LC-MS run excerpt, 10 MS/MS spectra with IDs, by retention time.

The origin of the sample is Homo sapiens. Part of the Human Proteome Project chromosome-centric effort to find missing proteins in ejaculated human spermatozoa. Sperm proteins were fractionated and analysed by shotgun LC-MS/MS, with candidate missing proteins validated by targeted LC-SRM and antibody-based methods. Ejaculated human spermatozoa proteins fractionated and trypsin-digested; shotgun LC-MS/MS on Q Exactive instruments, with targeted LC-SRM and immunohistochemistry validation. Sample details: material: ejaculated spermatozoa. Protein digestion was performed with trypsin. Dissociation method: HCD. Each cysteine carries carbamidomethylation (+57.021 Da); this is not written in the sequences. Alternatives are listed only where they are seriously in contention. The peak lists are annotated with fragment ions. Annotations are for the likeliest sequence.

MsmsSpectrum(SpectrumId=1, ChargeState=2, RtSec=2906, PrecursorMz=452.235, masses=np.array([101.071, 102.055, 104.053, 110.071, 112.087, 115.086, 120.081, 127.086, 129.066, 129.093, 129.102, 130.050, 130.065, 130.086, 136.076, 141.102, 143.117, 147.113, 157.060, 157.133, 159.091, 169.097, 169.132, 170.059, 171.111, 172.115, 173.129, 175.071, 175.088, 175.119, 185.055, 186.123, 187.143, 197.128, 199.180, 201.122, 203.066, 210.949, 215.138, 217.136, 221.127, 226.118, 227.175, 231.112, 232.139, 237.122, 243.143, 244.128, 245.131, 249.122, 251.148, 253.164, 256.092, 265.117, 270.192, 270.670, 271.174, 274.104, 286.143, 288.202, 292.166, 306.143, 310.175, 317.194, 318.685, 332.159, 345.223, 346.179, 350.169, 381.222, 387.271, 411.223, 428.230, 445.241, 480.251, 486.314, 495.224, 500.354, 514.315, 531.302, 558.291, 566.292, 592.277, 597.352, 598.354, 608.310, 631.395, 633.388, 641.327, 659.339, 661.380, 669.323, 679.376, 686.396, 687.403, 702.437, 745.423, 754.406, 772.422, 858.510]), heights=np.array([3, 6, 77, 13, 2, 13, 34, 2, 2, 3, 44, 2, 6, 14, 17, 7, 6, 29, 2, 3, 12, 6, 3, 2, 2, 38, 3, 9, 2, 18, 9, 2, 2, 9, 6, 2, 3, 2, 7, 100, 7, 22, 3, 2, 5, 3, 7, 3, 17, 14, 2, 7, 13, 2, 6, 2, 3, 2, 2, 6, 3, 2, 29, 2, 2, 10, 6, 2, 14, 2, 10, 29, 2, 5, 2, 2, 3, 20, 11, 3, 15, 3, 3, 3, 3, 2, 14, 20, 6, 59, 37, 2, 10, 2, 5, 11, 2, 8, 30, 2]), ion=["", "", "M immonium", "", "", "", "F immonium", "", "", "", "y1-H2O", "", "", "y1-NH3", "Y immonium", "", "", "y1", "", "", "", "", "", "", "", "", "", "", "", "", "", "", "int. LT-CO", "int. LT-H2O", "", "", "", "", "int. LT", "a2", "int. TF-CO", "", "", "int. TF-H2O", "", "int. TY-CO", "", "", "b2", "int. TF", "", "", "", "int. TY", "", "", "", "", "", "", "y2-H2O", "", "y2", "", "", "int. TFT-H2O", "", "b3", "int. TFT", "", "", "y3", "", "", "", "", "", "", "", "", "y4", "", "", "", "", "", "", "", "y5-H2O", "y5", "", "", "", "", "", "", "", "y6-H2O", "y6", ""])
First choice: MLTFTYK, 99%
Intensity explained: 56%
Bonds covered: 6 of 6
Probably mixed in: DSAMLVLR (2+), giving 175.119 is y1, 203.066 is b2, 274.104 is b3, 288.202 is y2, 387.271 is y3, 500.354 is y4, 631.395 is y5, 702.437 is y6

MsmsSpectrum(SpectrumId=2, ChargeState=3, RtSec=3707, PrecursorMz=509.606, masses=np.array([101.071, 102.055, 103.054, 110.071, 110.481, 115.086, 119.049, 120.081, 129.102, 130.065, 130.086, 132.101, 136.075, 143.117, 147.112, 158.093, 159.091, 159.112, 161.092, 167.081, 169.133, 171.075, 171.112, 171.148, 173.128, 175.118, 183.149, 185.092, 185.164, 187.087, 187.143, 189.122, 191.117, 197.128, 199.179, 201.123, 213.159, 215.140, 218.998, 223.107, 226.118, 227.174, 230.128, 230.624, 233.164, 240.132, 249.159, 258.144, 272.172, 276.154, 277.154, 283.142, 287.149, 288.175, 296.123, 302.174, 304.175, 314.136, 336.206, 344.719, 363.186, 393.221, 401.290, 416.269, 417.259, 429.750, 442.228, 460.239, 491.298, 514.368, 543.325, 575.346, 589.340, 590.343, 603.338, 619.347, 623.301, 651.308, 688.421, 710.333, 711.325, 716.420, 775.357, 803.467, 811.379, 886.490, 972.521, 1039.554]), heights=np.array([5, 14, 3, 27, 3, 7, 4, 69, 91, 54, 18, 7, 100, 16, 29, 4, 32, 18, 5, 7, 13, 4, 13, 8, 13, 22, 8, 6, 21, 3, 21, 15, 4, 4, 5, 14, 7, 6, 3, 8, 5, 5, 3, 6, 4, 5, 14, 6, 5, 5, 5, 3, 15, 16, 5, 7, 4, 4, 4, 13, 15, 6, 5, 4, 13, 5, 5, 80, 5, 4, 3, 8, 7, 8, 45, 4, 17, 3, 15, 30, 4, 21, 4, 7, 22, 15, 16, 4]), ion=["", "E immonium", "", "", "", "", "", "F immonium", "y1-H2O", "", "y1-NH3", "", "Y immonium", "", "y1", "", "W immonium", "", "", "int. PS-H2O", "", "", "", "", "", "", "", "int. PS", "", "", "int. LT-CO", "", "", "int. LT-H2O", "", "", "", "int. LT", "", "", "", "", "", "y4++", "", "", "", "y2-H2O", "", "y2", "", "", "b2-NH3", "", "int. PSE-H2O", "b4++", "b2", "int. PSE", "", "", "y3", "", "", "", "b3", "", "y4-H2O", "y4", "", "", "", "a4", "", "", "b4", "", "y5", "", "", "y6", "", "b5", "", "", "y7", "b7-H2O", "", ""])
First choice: FRLWLTSYPSEK, 99%
Intensity explained: 59%
Bonds covered: 10 of 11

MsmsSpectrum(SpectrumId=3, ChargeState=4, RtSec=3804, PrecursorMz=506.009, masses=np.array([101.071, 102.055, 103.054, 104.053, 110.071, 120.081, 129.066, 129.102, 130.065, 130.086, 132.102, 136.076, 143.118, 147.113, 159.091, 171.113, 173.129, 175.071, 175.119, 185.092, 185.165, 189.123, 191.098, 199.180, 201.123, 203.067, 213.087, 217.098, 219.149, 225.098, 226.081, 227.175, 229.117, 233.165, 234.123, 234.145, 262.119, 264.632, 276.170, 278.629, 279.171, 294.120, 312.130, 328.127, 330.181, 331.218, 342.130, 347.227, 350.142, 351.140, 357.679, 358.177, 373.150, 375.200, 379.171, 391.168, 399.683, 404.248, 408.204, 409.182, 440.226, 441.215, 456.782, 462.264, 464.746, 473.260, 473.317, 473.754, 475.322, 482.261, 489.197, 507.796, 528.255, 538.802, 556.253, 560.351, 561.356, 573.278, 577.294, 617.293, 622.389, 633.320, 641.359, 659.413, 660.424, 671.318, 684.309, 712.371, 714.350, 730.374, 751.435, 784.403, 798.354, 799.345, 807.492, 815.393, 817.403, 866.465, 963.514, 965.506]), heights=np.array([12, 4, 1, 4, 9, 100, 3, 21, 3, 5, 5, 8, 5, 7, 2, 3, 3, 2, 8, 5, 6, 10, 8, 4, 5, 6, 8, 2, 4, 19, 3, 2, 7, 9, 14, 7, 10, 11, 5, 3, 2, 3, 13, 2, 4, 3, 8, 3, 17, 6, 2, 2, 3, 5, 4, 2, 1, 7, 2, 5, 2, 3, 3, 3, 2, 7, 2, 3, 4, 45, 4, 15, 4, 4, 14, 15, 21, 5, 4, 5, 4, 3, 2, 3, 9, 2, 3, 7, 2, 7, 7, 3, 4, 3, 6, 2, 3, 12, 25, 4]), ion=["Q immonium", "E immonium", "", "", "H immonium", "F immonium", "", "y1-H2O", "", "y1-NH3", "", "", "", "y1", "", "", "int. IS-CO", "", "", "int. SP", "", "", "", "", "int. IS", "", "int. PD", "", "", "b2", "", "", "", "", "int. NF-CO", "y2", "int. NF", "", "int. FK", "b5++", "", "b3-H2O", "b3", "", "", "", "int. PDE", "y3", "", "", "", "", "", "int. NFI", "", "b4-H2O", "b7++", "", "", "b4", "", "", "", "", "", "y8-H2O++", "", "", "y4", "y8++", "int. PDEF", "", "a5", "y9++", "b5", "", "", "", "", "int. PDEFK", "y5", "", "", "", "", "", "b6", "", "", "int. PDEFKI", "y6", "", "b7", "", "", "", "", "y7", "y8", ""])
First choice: SHSPFQNFIPDEFKISK, 99%
Intensity explained: 59%
Bonds covered: 15 of 16

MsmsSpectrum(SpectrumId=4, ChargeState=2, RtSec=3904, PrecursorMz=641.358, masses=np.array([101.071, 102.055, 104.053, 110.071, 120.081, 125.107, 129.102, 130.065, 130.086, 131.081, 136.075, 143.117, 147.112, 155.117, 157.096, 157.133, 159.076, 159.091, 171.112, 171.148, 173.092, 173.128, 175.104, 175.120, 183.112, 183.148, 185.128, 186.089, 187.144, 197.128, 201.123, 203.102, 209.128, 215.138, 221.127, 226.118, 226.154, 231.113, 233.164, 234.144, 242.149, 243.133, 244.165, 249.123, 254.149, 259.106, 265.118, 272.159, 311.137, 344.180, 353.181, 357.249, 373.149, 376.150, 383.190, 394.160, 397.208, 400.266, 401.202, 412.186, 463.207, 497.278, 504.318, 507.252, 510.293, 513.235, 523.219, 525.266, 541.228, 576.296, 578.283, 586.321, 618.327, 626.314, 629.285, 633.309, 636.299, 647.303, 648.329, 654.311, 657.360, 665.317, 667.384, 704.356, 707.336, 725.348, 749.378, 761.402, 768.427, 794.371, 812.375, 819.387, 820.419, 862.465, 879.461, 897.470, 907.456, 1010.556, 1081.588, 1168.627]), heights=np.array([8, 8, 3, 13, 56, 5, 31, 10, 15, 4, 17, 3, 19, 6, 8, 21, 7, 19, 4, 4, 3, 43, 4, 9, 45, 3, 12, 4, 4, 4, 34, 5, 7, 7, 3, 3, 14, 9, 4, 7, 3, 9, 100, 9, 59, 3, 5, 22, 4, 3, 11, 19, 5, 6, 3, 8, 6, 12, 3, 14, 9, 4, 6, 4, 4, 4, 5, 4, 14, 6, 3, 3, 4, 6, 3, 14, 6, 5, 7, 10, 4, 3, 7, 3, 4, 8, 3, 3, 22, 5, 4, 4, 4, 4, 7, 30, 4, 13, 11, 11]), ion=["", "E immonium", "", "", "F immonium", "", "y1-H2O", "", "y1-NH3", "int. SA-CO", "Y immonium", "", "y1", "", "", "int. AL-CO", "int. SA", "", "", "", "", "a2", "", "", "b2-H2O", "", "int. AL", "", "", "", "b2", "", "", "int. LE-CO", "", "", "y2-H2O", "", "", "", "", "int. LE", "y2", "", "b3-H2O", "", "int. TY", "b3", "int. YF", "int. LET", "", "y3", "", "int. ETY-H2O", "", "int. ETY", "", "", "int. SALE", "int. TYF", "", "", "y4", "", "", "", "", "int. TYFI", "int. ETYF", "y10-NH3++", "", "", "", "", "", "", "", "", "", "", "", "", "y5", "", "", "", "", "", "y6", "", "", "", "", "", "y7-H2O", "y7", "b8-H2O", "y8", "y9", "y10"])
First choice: LSALETYFIPK, 99%
Intensity explained: 67%
Bonds covered: 10 of 10

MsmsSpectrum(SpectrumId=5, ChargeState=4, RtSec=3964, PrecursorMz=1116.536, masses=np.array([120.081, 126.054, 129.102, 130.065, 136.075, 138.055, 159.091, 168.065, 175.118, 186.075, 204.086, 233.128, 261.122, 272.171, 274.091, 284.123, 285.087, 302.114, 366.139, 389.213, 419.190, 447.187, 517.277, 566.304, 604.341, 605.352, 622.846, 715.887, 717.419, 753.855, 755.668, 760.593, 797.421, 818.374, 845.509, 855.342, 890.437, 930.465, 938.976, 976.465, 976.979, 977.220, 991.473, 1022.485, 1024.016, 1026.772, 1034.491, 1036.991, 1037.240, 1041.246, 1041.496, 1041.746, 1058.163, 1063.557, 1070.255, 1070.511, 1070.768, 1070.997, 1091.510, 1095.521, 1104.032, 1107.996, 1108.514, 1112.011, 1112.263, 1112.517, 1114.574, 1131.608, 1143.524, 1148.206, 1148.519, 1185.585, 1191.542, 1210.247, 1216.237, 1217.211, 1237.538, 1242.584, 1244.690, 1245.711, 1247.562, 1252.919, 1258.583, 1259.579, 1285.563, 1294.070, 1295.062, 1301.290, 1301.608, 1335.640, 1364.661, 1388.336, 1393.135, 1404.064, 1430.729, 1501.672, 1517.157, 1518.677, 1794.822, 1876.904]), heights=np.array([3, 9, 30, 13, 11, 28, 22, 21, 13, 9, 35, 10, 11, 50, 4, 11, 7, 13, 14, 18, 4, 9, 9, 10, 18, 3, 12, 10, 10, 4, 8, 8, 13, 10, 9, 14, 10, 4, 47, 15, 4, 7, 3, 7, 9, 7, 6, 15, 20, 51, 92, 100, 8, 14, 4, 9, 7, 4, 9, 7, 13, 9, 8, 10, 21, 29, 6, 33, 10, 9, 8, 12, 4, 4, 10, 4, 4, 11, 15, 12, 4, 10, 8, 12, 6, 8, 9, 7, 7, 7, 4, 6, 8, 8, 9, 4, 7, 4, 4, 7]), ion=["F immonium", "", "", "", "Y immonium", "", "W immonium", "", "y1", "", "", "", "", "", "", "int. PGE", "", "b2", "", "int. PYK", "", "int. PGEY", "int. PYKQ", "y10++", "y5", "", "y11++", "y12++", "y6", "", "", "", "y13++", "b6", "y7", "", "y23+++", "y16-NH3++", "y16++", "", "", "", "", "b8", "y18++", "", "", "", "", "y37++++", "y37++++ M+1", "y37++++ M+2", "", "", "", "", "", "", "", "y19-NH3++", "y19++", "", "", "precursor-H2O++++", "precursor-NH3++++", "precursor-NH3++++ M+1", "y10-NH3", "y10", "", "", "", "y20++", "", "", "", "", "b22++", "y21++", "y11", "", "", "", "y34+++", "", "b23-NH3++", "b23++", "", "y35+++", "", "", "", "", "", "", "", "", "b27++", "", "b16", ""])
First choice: WDPYKQGFGNVATNTDGKNYCGLPGEYWLGNDKISQLTR, 99%
Intensity explained: 55%
Bonds covered: 20 of 38

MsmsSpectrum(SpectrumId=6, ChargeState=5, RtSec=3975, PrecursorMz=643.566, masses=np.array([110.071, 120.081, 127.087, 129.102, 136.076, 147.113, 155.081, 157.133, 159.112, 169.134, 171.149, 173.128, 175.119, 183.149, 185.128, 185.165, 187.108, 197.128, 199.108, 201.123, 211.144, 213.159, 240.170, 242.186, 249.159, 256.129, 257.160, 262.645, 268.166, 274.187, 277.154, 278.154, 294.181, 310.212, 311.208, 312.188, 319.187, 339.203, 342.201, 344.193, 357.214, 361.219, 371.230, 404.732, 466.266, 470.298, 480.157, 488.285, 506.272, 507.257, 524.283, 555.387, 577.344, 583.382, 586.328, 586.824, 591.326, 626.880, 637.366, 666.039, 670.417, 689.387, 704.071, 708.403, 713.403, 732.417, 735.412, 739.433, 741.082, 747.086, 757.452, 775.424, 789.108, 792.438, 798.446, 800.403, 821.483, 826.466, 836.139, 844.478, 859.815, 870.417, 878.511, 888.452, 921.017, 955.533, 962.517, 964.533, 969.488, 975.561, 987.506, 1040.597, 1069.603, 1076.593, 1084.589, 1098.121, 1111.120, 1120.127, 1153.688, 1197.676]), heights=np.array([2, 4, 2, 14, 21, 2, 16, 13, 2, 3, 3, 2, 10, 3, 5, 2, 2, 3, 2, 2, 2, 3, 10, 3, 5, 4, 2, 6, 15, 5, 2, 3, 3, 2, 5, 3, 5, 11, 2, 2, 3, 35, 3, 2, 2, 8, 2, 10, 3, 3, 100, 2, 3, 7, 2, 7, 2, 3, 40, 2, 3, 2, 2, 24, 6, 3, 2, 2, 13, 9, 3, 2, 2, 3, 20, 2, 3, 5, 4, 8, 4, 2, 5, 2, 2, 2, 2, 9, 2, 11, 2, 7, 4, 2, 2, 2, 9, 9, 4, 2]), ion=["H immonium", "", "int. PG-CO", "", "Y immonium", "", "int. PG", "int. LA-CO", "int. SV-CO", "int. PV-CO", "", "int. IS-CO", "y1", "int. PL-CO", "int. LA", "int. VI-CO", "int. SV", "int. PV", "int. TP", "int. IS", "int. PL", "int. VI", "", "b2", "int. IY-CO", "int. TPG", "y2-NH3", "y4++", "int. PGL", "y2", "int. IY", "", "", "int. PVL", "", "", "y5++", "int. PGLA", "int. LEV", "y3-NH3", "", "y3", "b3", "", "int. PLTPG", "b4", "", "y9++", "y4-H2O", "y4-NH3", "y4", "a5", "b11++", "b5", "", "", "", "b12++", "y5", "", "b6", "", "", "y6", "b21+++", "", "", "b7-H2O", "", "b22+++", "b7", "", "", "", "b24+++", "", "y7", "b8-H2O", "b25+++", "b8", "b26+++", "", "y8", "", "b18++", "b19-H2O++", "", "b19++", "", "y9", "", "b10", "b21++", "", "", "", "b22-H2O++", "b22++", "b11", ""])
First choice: KLEVISSSPVLVVAGHSHSPLTPGLAIYSVR, 99%
Intensity explained: 82%
Bonds covered: 22 of 30

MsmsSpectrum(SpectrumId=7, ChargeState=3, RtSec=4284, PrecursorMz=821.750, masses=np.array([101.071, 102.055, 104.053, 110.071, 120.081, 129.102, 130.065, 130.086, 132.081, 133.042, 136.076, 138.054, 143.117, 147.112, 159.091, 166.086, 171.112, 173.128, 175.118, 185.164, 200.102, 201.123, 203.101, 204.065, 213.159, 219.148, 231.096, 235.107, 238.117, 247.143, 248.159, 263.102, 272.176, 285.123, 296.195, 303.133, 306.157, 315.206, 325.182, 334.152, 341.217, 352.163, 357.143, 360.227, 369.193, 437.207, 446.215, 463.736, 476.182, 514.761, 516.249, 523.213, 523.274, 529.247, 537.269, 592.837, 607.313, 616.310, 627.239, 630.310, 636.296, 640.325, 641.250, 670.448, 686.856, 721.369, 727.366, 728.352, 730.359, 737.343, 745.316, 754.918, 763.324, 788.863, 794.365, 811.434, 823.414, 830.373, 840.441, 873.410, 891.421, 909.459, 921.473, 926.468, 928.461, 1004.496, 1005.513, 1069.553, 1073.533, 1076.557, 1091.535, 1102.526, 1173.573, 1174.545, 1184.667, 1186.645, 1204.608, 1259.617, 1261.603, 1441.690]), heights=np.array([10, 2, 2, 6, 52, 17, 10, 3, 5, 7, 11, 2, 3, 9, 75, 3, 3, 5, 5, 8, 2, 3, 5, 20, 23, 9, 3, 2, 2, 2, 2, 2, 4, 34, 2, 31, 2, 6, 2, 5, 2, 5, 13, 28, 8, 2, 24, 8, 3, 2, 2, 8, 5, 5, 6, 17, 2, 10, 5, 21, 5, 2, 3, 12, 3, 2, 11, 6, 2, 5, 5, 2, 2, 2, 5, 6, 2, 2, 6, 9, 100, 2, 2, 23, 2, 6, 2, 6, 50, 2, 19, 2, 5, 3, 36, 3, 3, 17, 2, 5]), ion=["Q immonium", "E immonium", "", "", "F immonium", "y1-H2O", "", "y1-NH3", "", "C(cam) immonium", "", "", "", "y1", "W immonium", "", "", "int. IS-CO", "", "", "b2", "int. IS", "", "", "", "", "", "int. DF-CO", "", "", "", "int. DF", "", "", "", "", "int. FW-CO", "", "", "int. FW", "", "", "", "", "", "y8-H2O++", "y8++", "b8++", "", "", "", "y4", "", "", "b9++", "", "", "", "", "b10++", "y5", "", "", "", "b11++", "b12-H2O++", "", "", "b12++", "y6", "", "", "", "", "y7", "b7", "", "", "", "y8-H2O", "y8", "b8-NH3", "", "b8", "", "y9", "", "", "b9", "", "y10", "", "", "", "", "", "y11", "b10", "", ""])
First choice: AQLRDVQDFWISLPGTLCSEK, 99%
Intensity explained: 54%
Bonds covered: 13 of 20

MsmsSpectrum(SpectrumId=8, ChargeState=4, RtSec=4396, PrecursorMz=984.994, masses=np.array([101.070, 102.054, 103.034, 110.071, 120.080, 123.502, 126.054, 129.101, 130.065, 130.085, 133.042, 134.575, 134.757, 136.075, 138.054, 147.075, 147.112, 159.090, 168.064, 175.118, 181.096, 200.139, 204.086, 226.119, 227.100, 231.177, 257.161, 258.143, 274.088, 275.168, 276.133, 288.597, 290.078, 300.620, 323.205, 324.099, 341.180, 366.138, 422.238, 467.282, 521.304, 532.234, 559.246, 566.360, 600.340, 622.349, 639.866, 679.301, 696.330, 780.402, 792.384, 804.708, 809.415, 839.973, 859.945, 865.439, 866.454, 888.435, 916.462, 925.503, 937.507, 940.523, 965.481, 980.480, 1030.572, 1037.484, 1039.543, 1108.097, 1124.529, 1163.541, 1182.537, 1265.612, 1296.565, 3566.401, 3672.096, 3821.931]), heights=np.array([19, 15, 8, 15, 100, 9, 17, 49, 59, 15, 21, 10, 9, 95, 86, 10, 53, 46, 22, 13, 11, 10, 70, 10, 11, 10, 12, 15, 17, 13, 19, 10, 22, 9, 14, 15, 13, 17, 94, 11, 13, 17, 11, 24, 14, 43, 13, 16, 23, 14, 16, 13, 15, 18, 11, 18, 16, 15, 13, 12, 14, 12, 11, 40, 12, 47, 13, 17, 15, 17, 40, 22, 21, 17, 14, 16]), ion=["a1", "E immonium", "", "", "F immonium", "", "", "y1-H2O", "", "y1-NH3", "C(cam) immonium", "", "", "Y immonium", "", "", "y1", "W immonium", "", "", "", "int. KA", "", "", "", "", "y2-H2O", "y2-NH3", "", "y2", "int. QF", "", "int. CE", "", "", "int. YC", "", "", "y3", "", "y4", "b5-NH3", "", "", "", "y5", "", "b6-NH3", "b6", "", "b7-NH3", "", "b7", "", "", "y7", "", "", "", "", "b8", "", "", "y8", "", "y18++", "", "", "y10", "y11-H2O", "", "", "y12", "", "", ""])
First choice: QSGLYFIKPLKANQQFLVYCEIDGSGN[Deamidated]GWTVFQK, 90%
Intensity explained: 53%
Bonds covered: 13 of 33

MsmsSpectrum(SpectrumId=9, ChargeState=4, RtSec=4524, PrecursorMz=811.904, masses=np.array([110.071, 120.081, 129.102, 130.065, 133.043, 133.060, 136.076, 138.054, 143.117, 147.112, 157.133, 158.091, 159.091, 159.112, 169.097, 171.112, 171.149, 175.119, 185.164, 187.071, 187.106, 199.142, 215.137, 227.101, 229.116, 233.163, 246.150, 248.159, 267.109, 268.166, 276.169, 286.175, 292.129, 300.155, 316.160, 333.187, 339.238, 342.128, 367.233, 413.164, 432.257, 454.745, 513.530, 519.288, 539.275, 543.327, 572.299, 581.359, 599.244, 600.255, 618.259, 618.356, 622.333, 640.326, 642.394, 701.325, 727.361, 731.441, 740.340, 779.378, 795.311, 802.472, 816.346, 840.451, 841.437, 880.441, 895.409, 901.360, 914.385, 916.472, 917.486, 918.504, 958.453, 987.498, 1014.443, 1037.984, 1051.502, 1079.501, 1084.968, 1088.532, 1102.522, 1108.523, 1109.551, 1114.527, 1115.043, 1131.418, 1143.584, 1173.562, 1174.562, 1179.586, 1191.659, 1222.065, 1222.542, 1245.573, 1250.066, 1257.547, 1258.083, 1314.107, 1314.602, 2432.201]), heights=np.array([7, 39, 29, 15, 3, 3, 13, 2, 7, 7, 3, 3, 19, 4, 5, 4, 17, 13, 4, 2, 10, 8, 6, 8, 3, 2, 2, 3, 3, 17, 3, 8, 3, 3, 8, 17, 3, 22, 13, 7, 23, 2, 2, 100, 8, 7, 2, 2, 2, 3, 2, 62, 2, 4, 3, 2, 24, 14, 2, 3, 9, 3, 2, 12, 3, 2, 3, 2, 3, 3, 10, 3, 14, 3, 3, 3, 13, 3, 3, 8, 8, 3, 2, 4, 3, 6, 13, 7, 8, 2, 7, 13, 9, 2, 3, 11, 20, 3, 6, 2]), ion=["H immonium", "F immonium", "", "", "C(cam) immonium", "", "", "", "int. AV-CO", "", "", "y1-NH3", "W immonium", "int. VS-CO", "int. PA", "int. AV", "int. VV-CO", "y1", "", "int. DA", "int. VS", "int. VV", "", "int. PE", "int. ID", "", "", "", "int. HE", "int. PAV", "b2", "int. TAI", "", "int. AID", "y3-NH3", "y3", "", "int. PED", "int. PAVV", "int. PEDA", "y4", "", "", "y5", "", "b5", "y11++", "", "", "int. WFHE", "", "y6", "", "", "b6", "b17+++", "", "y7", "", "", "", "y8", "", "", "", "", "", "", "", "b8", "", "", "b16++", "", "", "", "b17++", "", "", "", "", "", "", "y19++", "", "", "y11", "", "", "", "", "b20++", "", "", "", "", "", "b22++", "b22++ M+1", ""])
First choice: KFPAVVNCTAIDWFHEWPEDALVSVSAR, 99%
Intensity explained: 63%
Bonds covered: 14 of 27

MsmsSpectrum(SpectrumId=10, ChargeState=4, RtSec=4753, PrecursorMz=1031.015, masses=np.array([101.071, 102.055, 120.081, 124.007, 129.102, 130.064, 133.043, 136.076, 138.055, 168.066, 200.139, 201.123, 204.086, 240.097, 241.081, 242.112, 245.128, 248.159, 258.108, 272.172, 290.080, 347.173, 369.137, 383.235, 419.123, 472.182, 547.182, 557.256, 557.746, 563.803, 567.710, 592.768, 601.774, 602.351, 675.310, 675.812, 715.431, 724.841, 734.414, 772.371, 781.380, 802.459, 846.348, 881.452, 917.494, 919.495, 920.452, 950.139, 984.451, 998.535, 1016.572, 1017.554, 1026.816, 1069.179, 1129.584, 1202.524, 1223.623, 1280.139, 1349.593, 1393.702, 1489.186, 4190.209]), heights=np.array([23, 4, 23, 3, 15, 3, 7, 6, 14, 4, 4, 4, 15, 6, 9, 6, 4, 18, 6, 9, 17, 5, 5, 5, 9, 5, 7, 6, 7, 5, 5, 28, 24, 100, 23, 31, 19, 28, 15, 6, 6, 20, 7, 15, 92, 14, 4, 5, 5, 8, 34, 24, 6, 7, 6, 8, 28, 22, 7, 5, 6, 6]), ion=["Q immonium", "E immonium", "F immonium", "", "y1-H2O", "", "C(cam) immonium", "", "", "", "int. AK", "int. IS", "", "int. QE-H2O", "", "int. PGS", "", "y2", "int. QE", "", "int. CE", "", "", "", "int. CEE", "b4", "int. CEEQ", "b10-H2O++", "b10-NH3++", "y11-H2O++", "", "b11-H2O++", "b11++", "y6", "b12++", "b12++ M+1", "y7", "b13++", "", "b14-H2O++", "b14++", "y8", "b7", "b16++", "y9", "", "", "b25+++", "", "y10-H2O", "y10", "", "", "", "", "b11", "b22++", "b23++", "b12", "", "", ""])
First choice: NNNEKDMALTAFVLISLQEAKDICEEQVN[Deamidated]SLPGSITK, 90%
Intensity explained: 79%
Bonds covered: 16 of 36